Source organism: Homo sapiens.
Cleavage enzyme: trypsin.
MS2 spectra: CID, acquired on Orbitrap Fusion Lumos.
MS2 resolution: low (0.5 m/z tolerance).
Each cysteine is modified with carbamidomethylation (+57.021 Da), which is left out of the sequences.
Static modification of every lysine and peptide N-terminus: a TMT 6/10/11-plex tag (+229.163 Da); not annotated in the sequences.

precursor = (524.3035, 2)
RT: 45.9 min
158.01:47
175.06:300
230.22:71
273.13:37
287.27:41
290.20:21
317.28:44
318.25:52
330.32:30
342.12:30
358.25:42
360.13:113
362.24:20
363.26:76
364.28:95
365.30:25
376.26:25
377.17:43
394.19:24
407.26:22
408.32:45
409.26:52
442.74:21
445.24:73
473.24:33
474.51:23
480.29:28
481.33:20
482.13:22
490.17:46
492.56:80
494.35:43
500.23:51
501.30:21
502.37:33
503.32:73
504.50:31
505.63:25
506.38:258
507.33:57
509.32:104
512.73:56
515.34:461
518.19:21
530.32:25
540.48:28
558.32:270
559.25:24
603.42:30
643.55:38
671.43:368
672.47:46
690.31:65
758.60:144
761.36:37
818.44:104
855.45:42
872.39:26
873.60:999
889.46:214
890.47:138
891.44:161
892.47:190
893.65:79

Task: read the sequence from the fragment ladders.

With m/z 524.3035 and charge 2+, the precursor has a neutral mass of 1046.592 Da.

y fragments, read from the C-terminus, starting with one water and one proton (19.018):
y1 175.06: +156.04 = R
y2 290.20: +115.14 = D
y3 377.17: +86.97 = S
y4 490.17: +113.00 = L/I
y5 603.42: +113.25 = L/I
y6 690.31: +86.89 = S
y7 761.36: +71.05 = A
Gap between the last y ion and the whole peptide (MH+): 286.24 = G with the terminal +229.16

b series, N-terminal end first, starting from the mass of a proton (1.007):
b1 287.27: +286.26 = G with the terminal +229.16
b2 358.25: +70.98 = A
b3 445.24: +86.99 = S
b4 558.32: +113.08 = L/I
b5 671.43: +113.11 = L/I
b6 758.60: +87.17 = S
b7 873.60: +115.00 = D
The last b ion falls 155.99 short of MH+ minus water, which corresponds to R

Match: GASLISDR, calculated mass 1046.592 Da. The steps do not tell L from I, so the letters chosen there are not shown by the ladders.

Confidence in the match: high
Peak identities: y1+ at 175.06; y2-NH3+ at 273.13; b1+ at 287.27; y2+ at 290.20; b2+ at 358.25; y3-NH3+ at 360.13; y3+ at 377.17; b3+ at 445.24; y4-NH3+ at 473.24; y4+ at 490.17; parent-H2O++ at 515.34; a4+ at 530.32; b4+ at 558.32; b4+ M+1 at 559.25; y5+ at 603.42; b5+ at 671.43; b5+ M+1 at 672.47; y6+ at 690.31; b6+ at 758.60; y7+ at 761.36; b7-H2O+ at 855.45; b7+ at 873.60